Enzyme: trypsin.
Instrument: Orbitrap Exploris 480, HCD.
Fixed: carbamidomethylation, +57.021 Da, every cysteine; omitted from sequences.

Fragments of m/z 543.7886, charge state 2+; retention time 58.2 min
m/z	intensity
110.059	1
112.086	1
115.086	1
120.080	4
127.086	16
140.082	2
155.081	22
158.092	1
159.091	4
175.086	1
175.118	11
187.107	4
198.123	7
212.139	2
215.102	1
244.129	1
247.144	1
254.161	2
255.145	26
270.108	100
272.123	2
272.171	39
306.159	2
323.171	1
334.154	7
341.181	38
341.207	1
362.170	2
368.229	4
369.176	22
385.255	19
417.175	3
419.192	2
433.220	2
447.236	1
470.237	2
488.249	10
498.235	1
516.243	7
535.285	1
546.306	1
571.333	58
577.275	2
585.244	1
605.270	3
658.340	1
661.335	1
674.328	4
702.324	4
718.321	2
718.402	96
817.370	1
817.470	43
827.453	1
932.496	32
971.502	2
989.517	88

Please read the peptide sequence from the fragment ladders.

For the precursor at m/z 543.7886 in charge state 2+, the neutral mass is 1085.563 Da.

y ions in order from the C-terminus, measured from water plus a proton (19.018):
y1 175.118: +156.100 = R
y2 272.171: +97.053 = P
y3 385.255: +113.084 = L/I
y4 571.333: +186.078 = W
y5 718.402: +147.069 = F
y6 817.470: +99.068 = V
y7 932.496: +115.026 = D
y8 989.517: +57.021 = G
MH+ exceeds the last y ion by 97.05, corresponding to P

b ladder, starting at 1.007 for a proton, read from the N-terminus:
b2 155.081: +154.074 = tentatively G + P, order unknown
b3 270.108: +115.027 = D
b4 369.176: +99.068 = V
b5 516.243: +147.067 = F
b6 702.324: +186.081 = W
From the final b ion to the full peptide (MH+, water subtracted): 366.24 = a gap, left open

Peptide: PGDVFWIPR | calculated mass: 1085.566 Da. Caveat: nothing in these steps tells L from I.

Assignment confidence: confident, 99%
Peak annotations: 270.11: b3, 718.40: y5, 989.52: y8, 571.33: y4, 817.47: y6, 272.17: y2, 341.18: a4, 932.50: y7, 255.15: y2-NH3, 369.18: b4, 155.08: b2, 385.26: y3, 127.09: a2, 175.12: y1, 488.25: a5, 334.15: internal-FW, 516.24: b5, 120.08: imm. F, 159.09: imm. W, 187.11: internal-DV-CO, 368.23: y3-NH3, 702.32: b6, 674.33: a6, 362.17: internal-DVF, 433.22: internal-VFW, 306.16: internal-FW-CO, 272.12: internal-GDV, 419.19: internal-GDVF, 254.16: y2-H2O, 971.50: y8-H2O, 158.09: y1-NH3, 447.24: internal-FWI, 498.24: b5-H2O, 112.09: imm. R-NH3, 247.14: internal-VF, 546.31: internal-VFWI, 215.10: internal-DV